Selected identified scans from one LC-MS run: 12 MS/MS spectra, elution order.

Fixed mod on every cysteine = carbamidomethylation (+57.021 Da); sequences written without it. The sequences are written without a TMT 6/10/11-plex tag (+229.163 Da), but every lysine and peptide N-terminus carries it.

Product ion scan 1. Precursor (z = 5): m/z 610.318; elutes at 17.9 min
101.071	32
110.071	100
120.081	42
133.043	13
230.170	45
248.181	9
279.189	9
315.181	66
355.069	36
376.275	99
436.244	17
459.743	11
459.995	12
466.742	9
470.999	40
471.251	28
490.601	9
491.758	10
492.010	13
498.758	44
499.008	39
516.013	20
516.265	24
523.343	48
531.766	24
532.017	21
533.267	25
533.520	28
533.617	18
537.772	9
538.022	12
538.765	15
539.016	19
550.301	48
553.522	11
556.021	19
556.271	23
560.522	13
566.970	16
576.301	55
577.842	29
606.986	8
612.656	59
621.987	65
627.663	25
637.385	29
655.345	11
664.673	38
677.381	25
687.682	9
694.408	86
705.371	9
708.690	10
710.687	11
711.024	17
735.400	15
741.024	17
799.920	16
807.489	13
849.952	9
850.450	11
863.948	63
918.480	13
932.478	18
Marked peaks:
376.28 y1
523.34 y2
637.39 y3
694.41 y4
807.49 y5
315.18 b3 2+
436.24 b5 2+
550.30 b7 2+
735.40 b10 2+
490.60 b10 3+
799.92 b11 2+
533.62 b11 3+
863.95 b12 2+
576.30 b12 3+
932.48 b13 2+
621.99 b13 3+
664.67 b14 3+
677.38 y4-NH3
101.07 imm. Q
110.07 imm. H
120.08 imm. F
133.04 imm. C(cam)
230.17 tag ion
Candidate: RQDLEVEVRDEQHQCSLGNFK as its M+2 isotope
Probability: 99%

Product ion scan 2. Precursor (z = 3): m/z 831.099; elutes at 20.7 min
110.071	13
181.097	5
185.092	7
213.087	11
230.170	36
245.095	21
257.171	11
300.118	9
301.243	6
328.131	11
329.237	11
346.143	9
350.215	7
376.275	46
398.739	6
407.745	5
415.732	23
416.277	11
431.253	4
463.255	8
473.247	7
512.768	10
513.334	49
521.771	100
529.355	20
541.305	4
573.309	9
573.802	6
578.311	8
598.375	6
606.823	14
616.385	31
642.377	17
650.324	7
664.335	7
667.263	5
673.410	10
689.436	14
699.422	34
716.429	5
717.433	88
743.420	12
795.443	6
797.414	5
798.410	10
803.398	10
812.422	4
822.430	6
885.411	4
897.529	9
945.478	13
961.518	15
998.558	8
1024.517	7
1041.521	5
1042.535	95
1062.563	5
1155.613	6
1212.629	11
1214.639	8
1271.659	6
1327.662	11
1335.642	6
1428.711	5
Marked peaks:
376.28 y1
513.33 y2
257.17 y2 2+
642.38 y3
743.42 y4
415.73 y5 2+
945.48 y6
473.25 y6 2+
1042.54 y7
521.77 y7 2+
1155.61 y8
578.31 y8 2+
1212.63 y9
606.82 y9 2+
1327.66 y10
664.34 y10 2+
1428.71 y11
329.24 b1
529.36 b3
616.39 b4
717.43 b5
961.52 b7
1062.56 b8
1335.64 b11
1024.52 y7-H2O
512.77 y7-H2O 2+
598.38 b4-H2O
699.42 b5-H2O
1214.64 b10-CH4SO
1271.66 b11-CH4SO
301.24 a1
689.44 a5
185.09 PD-CO internal
213.09 PD internal
245.10 PM(+15.99) internal
300.12 PDS internal
328.13 TPM(+15.99)-H2O internal
346.14 TPM(+15.99) internal
667.26 PDSTEH internal
110.07 imm. H
230.17 tag ion
Candidate: VSLSTPM(+15.99)TTN(+0.98)GLPDSTEHK as its M+1 isotope
Probability: 90%

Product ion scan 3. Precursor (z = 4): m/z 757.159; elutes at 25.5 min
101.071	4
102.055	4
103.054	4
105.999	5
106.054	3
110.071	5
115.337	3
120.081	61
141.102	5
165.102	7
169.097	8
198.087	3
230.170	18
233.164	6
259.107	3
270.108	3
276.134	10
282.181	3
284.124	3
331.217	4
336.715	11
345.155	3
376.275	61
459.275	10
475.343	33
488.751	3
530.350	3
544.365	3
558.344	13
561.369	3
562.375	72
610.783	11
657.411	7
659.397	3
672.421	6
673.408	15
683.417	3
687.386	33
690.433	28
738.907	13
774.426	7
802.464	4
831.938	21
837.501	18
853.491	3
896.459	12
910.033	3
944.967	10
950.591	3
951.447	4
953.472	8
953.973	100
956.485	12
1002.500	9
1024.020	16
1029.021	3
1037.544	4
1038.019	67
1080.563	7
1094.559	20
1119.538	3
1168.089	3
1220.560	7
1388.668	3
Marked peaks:
376.28 y1
475.34 y2
562.38 y3
690.43 y4
837.50 y5
950.59 y6
331.22 b1
459.28 b2
558.34 b3
687.39 b4
956.49 b7
738.91 b9 2+
774.43 b10 2+
831.94 b11 2+
896.46 b12 2+
953.97 b13 2+
1002.50 b14 2+
1038.02 b15 2+
1094.56 b16 2+
1168.09 b17 2+
544.37 y3-H2O
672.42 y4-H2O
673.41 y4-NH3
336.72 y4-H2O 2+
944.97 b13-H2O 2+
1029.02 b15-H2O 2+
530.35 a3
141.10 PA-CO internal
169.10 PA internal
270.11 PGD internal
276.13 FQ internal
282.18 PAL internal
284.12 EPG internal
101.07 imm. Q
102.06 imm. E
120.08 imm. F
230.17 tag ion
Candidate: TQVEPGDYKADEDPALFQSVK as its M+1 isotope
Probability: 99%

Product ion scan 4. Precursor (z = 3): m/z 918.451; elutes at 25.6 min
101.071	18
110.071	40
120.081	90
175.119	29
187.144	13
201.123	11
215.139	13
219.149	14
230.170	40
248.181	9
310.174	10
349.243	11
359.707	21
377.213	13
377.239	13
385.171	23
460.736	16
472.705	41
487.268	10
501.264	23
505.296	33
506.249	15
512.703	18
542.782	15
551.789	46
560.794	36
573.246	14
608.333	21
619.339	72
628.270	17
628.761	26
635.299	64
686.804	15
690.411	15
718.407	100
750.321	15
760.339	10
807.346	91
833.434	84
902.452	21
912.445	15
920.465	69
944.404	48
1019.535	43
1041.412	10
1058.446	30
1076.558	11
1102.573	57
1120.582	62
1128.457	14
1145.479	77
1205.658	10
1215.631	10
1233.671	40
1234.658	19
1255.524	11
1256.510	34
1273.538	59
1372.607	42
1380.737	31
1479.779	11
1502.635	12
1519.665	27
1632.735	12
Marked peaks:
175.12 y1
377.21 y3
635.30 y5
750.32 y6
807.35 y7
944.40 y8
472.71 y8 2+
1058.45 y9
1145.48 y10
573.25 y10 2+
1273.54 y11
1372.61 y12
686.80 y12 2+
1519.67 y13
760.34 y13 2+
377.24 b1
505.30 b2
619.34 b3
718.41 b4
833.43 b5
920.47 b6
1019.54 b7
1120.58 b8
1233.67 b9
1380.74 b10
1041.41 y9-NH3
1128.46 y10-NH3
1255.52 y11-H2O
1256.51 y11-NH3
628.27 y11-H2O 2+
628.76 y11-NH3 2+
1502.64 y13-NH3
902.45 b6-H2O
1102.57 b8-H2O
349.24 a1
690.41 a4
912.45 prec-NH3 3+
187.14 TL-CO internal
201.12 VT internal
215.14 TL internal
101.07 imm. Q
110.07 imm. H
120.08 imm. F
230.17 tag ion
Candidate: FQNVN(+0.98)SVTLFVQSNHGDEETTR as its M+1 isotope
Probability: 90%

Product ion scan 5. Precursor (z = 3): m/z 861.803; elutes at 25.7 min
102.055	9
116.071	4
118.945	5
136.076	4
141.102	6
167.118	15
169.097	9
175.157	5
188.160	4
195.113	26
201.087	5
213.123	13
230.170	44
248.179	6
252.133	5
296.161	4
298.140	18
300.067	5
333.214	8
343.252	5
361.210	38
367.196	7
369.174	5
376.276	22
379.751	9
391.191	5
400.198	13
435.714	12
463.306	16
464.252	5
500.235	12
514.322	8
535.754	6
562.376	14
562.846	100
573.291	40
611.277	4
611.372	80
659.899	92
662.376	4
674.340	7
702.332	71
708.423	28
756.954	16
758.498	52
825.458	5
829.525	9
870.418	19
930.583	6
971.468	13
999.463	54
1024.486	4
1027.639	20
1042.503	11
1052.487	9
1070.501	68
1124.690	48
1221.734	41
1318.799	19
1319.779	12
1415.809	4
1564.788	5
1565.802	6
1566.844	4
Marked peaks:
376.28 y1
463.31 y2
562.38 y3
758.50 y5
379.75 y5 2+
829.53 y6
930.58 y7
1027.64 y8
514.32 y8 2+
1124.69 y9
562.85 y9 2+
1221.73 y10
611.37 y10 2+
1318.80 y11
659.90 y11 2+
708.42 y12 2+
756.95 y13 2+
361.21 b1
573.29 b3
702.33 b4
870.42 b6
999.46 b7
1070.50 b8
1052.49 b8-H2O
333.21 a1
674.34 a4
971.47 a7
1042.50 a8
141.10 PA-CO internal
167.12 PP-CO internal
169.10 PA internal
195.11 PP internal
201.09 AE internal
296.16 PPT internal
298.14 EPA internal
367.20 PPTA internal
369.17 PAEA internal
464.25 PPPTA internal
102.06 imm. E
230.17 tag ion
Candidate: MPDEPAEAPPPPPPTAPVVSK as its M+1 isotope
Probability: 99%

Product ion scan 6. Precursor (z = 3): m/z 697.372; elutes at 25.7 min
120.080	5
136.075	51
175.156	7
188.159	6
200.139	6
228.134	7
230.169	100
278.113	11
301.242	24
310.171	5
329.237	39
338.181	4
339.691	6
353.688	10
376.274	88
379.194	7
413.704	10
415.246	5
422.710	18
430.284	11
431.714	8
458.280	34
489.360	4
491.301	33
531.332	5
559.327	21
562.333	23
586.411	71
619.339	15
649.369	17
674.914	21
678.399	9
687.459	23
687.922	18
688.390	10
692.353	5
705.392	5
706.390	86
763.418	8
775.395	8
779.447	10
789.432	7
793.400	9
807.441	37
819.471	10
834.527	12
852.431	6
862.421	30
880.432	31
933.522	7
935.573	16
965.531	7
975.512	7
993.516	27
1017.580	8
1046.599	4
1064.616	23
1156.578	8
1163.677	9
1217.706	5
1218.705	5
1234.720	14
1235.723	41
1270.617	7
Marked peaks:
376.27 y1
491.30 y2
562.33 y3
649.37 y4
706.39 y5
819.47 y6
933.52 y7
415.25 b3
619.34 b5
793.40 b7
880.43 b8
993.52 b9
1156.58 b10
1270.62 b11
775.40 b7-H2O
862.42 b8-H2O
975.51 b9-H2O
200.14 NL-CO internal
228.13 NL internal
278.11 YN internal
120.08 imm. F
136.08 imm. Y
230.17 tag ion
Candidate: AGGFGSSSLYNLGSAN(+0.98)K as its M+1 isotope
Probability: 90%

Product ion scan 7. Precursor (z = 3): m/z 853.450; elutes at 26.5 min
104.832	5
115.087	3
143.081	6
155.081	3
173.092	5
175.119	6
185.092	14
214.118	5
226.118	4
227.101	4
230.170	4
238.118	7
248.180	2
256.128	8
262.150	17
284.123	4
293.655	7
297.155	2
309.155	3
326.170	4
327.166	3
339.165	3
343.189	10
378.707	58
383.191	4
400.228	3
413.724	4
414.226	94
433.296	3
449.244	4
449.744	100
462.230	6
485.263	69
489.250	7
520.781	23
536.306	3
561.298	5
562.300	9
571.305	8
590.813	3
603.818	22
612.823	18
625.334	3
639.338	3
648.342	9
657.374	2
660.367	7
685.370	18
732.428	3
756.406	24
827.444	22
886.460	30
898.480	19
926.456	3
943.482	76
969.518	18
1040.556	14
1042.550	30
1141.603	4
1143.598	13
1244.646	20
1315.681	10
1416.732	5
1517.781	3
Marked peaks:
175.12 y1
262.15 y2
462.23 y4
561.30 y5
660.37 y6
886.46 y8
943.48 y9
1042.55 y10
1143.60 y11
1244.65 y12
1315.68 y13
1416.73 y14
1517.78 y15
489.25 b3
685.37 b5
756.41 b6
827.44 b7
898.48 b8
969.52 b9
1040.56 b10
1141.60 b11
926.46 y9-NH3
657.37 a5
214.12 AAA internal
284.12 GPE internal
326.17 PEV internal
383.19 VGPE internal
230.17 tag ion
562.30 y5 iso1
Candidate: N(+0.98)GSPVAAAAATTATTVGPEVVAESR as its M+1 isotope
Probability: 90%

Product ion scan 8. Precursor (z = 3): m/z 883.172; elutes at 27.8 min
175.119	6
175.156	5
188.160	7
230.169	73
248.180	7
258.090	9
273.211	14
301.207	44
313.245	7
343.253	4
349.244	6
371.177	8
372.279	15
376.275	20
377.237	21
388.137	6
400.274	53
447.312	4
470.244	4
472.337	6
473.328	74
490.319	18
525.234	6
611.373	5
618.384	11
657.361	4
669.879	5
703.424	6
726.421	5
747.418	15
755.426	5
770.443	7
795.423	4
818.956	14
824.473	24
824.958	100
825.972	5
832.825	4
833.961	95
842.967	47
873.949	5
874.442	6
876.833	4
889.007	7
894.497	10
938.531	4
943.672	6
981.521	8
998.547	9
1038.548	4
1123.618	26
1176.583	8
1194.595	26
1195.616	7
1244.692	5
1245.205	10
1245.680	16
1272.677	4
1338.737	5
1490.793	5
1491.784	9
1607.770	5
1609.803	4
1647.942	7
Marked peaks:
376.28 y1
447.31 y2
795.42 y5
1338.74 y8
669.88 y8 2+
726.42 y9 2+
1647.94 y11
824.47 y11 2+
889.01 y12 2+
938.53 y13 2+
1123.62 y16 2+
301.21 b1
400.27 b2
657.36 b4
770.44 b5
998.55 b7
273.21 a1
372.28 a2
876.83 prec-NH3 3+
371.18 PCL internal
470.24 VPCL internal
230.17 tag ion
Candidate: AVPCLVEPVLGKECSTAK as its M+2 isotope
Probability: 99%

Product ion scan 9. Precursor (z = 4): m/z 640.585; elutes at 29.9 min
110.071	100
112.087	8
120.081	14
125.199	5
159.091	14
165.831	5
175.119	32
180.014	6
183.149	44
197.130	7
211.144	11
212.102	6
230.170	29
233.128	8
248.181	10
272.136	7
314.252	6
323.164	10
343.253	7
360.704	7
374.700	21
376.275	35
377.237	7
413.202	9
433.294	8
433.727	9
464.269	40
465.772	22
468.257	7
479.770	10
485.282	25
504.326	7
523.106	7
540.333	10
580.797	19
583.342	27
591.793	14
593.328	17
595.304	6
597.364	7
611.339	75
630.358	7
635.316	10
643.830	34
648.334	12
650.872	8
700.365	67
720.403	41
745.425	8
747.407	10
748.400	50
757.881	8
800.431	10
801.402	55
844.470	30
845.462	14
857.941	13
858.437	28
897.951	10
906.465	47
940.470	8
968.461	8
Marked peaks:
175.12 y1
485.28 y4
747.41 y6
844.47 y7
595.30 y10 2+
643.83 y11 2+
700.37 y12 2+
757.88 y13 2+
801.40 y14 2+
857.94 y15 2+
906.47 y16 2+
377.24 b1
464.27 b2
611.34 b3
748.40 b4
374.70 b4 2+
845.46 b5
479.77 b6 2+
580.80 b8 2+
858.44 b13 2+
272.14 y2-NH3
468.26 y4-NH3
635.32 y11-NH3 2+
593.33 b3-H2O
897.95 b14-H2O 2+
583.34 a3
720.40 a4
183.15 PI-CO internal
197.13 VP internal
211.14 PI internal
413.20 PISD internal
110.07 imm. H
112.09 imm. R-NH3
120.08 imm. F
230.17 tag ion
Candidate: FSFHPISDLPPPEPYVPVNR, carrying a sodium ion in place of a proton (+21.982 Da) at an undetermined site
Probability: 90%

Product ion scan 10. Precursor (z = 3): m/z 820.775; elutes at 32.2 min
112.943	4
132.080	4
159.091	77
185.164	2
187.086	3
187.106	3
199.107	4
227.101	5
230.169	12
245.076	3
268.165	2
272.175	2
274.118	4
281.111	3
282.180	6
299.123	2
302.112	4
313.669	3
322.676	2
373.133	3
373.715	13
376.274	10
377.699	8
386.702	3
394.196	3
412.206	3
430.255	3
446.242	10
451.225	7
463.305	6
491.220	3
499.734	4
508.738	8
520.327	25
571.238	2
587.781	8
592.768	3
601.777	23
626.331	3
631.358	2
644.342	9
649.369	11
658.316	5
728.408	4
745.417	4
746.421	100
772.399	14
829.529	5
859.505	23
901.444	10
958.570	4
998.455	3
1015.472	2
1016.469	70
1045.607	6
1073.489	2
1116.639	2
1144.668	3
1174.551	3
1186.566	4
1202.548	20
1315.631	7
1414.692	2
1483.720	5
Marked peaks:
376.27 y1
463.31 y2
520.33 y3
649.37 y4
746.42 y5
373.72 y5 2+
859.51 y6
430.26 y6 2+
958.57 y7
1045.61 y8
1144.67 y9
446.24 b2
644.34 b4
772.40 b5
901.44 b6
1016.47 b7
1202.55 b8
1315.63 b9
1414.69 b10
631.36 y4-H2O
728.41 y5-H2O
626.33 b4-H2O
998.46 b7-H2O
1483.72 b11-H2O
1174.55 a8
187.11 VS internal
199.11 TP internal
227.10 PE internal
245.08 ED internal
274.12 DW-CO internal
302.11 DW internal
373.13 QED internal
159.09 imm. W
230.17 tag ion
Candidate: DTPTQEDWLVSVLPEGSK as its M+1 isotope
Probability: 99%

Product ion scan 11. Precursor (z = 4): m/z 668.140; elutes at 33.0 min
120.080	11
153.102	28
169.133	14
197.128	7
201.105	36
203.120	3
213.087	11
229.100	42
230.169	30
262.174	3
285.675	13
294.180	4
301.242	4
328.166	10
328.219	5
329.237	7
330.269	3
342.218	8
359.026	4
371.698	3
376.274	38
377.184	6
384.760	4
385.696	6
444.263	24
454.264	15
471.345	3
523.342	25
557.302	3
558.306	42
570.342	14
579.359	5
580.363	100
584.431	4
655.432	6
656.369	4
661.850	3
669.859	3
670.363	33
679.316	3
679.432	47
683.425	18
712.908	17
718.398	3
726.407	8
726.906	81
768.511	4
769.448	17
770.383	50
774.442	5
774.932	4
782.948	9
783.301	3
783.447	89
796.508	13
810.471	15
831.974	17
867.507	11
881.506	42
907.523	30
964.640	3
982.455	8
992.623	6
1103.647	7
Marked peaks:
376.27 y1
523.34 y2
262.17 y2 2+
580.36 y3
679.43 y4
810.47 y5
907.52 y6
454.26 y6 2+
1103.65 y8
329.24 b1
444.26 b2
558.31 b3
770.38 b5
982.46 b7
670.36 b8 2+
726.91 b9 2+
783.45 b10 2+
831.97 b11 2+
881.51 b12 2+
661.85 b8-NH3 2+
718.40 b9-NH3 2+
774.44 b10-H2O 2+
774.93 b10-NH3 2+
301.24 a1
169.13 PV-CO internal
197.13 PV internal
201.11 PM-CO internal
213.09 PD internal
229.10 PM internal
294.18 PVP internal
328.17 VPM internal
471.35 KL internal
570.34 PDK internal
584.43 KLI internal
683.43 PDKL internal
796.51 PDKLI internal
120.08 imm. F
230.17 tag ion
Candidate: VDNPDPDKLIPVPMVGFK as its M+1 isotope
Probability: 99%

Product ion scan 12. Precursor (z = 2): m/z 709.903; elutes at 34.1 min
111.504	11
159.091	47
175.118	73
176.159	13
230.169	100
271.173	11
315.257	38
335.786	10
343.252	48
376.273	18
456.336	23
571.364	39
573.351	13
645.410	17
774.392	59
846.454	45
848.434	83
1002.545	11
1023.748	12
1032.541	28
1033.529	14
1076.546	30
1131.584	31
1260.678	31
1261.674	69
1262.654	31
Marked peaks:
175.12 y1
573.35 y4
848.43 y6
1076.55 y8
343.25 b1
456.34 b2
571.36 b3
846.45 b5
1032.54 b6
1131.58 b7
271.17 y2-NH3
774.39 y5-NH3
315.26 a1
159.09 imm. W
230.17 tag ion
Candidate: LLDGW(+31.99)WVIR
Probability: 90%

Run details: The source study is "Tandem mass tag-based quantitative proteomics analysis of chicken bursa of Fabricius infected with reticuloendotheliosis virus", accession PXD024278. Organism(s): Gallus gallus. The digest was prepared with trypsin. Instrument: Q Exactive Plus (fragmentation by HCD).